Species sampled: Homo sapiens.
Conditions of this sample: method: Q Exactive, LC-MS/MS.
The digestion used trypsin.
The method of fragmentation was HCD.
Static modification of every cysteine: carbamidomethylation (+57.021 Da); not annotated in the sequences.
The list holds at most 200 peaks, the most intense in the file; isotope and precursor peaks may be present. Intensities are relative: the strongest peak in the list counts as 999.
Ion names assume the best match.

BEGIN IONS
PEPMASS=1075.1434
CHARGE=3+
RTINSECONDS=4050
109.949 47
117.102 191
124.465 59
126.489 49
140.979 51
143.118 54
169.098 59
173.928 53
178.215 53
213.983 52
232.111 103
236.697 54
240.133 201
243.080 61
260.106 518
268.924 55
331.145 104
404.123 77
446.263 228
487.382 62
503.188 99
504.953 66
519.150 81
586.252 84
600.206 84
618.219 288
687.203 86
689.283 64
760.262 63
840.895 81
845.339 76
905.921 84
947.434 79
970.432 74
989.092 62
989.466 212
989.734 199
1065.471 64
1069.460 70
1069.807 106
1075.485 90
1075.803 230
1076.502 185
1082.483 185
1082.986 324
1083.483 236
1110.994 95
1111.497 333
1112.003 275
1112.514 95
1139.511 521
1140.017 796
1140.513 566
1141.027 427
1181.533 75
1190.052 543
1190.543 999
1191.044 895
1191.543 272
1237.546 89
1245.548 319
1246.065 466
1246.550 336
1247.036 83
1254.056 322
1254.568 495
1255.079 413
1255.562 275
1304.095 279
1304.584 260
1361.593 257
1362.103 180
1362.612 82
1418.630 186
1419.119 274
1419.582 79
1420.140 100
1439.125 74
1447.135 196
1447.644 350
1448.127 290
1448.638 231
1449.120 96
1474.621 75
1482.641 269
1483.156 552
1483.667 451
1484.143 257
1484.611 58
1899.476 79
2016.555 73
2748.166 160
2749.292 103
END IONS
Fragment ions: 446.263 is y4; 840.895 is y15++; 1082.483 is y20++; 1110.994 is y21++ +G; 1139.511 is y22++ +G; 1190.052 is y23++ +T; 1254.056 is y24++ +Q; 1418.630 is y27++ +DDV; 1447.135 is y28++ +G; 260.106 is b2 +VC; 331.145 is b3 +A; 503.188 is b5 +GD; 618.219 is b6 +D; 845.339 is b8 +VQ; 1482.641 is b29++; 1181.533 is y23-NH3++; 1245.548 is y24-NH3++; 600.206 is b6-H2O; 232.111 is a2; 1069.460 is prec-NH3+++; 404.123 is int. CAGD; 1082.986 is y20++ M+1; 1083.483 is y20++ M+2; 1140.017 is y22++ M+1; 1140.513 is y22++ M+2; 1190.543 is y23++ M+1; 1191.044 is y23++ M+2; 1191.543 is y23++ M+3; 1254.568 is y24++ M+1; 1255.079 is y24++ M+2; 1447.644 is y28++ M+1
Assignment: VCAGDDVQTGGPGAEEMRINSSTENSDEGLK
Confidence: very likely
Modifications: only the fixed ones
Chemical formula: C127H207N39O55S2
Theoretical neutral mass: 3222.4041 Da
Precursor mass error: +1.3 ppm
Explained intensity: 51%
From protein: DNA excision repair protein ERCC-5 (ERCC5, P28715)
Protein positions: 403-433
Protein's organism: Homo sapiens